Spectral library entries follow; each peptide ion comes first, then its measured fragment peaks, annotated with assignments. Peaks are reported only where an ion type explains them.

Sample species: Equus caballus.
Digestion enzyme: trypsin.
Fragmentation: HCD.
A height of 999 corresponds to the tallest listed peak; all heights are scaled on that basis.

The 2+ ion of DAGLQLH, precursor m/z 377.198
143.118	182	int(GL-CO)
156.077	870	y1
159.076	999	a2
171.113	116	int(GL)
187.071	239	b2
214.155	31	int(LQ-CO)
242.149	80	int(LQ)
244.093	82	b3
251.149	75	y2-H2O
269.161	314	y2
299.171	274	int(GLQ)
379.209	100	y3-H2O
380.192	209	y3-NH3
397.220	64	y3
412.256	31	int(GLQL)
510.307	51	y4
567.325	166	y5
Match confidence: 0.98